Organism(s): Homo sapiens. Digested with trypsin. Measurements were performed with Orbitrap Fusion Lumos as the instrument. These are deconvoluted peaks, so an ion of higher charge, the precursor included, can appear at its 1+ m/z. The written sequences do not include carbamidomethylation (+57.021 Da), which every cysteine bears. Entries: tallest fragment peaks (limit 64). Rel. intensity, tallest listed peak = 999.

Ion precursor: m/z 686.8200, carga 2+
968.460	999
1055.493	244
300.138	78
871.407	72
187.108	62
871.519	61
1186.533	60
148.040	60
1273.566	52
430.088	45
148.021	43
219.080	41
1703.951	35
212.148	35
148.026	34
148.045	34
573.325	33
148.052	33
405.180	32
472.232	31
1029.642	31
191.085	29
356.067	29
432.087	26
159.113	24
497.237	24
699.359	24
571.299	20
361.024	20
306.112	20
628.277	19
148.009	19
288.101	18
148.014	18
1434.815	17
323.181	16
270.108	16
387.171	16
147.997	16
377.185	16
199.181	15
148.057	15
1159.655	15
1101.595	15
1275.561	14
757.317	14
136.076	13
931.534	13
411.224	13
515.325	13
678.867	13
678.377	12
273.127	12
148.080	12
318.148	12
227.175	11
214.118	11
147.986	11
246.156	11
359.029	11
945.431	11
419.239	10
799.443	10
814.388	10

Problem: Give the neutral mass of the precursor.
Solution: Neutral mass: 1371.625 Da; formula: (m/z − 1.00728) × 2.

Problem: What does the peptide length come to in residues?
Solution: Its length is 13 residues.

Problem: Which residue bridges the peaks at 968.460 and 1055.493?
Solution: Observed difference: 87.033. Matching residue: serine (S). Residue mass: 87.032.

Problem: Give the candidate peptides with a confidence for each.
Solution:
  VSMSPGDQVMEGK(+8.01) (0.99)

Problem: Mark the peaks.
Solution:
968.460: y9
1055.493: y10
300.138: b3-H2O
871.407: y8
187.108: b2
1186.533: y11
1273.566: y12
219.080: int(SM)
212.148: y2
405.180: b4
472.232: y4
191.085: int(SM-CO)
159.113: a2
497.237: int(PGDQV)
699.359: y6
571.299: y5
306.112: int(SMS)
628.277: y12-H2O^2
288.101: int(SMS-H2O)
323.181: y3-H2O
270.108: int(PGD)
387.171: b4-H2O
377.185: a4
318.148: b3
814.388: y7

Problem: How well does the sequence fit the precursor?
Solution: Taking 686.8200 as the calculated m/z, the error equals 0.0 ppm.

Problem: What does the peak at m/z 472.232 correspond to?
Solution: The ion at m/z 472.232 is y4, corresponding to the last 4 residues (MEGK), charge 1+.

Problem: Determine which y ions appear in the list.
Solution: y2, y4, y5, y6, y7, y8, y9, y10, y11 and y12.

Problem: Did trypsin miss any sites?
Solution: Count: 0.